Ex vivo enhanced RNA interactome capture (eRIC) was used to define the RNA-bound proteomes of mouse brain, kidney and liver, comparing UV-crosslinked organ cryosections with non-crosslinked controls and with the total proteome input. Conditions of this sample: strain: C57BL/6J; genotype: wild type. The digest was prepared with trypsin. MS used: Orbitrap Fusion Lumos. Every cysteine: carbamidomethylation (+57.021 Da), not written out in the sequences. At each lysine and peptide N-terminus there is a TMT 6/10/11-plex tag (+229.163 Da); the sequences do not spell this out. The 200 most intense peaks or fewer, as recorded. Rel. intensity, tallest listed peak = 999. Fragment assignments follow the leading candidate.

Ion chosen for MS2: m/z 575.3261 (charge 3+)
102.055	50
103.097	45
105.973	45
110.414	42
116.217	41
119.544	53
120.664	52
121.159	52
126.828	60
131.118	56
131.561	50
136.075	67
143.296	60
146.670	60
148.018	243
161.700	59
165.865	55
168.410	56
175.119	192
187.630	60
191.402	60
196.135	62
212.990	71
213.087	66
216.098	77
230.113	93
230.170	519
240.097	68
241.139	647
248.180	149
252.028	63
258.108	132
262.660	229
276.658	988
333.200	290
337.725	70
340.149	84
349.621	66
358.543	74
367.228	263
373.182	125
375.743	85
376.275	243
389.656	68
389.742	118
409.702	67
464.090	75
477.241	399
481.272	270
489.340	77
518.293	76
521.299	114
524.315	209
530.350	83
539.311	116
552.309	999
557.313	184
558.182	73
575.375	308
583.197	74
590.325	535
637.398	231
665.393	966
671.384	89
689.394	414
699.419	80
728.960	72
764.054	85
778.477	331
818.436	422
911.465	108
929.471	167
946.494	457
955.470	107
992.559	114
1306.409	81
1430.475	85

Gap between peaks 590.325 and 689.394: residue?
The gap equals 99.069 and corresponds to valine (V), which has a residue mass of 99.068.

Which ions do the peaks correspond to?
552.31	b3
276.66	b3^2
665.39	b4
241.14	b2^2
590.33	y5
230.17	intact tag
946.49	y8
818.44	y7
689.39	y6
477.24	y4
778.48	b5
333.20	b4^2
481.27	b2
367.23	b1
637.40	a4
524.32	a3
175.12	y1
929.47	y8-NH3
258.11	int(QE)
373.18	y3-NH3
389.74	b5^2
230.11	int(QE-CO)
671.38	y6-H2O
216.10	int(SQ)
518.29	b7^2
240.10	int(QE-H2O)
102.06	immonium E

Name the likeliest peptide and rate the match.
HNALIQEVISQSR
Estimated confidence: 0.99
Other candidates: n/a

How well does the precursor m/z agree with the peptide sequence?
The theoretical m/z is 575.3266, which gives an error of -0.9 ppm.

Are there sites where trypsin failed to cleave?
Missed cleavages: none.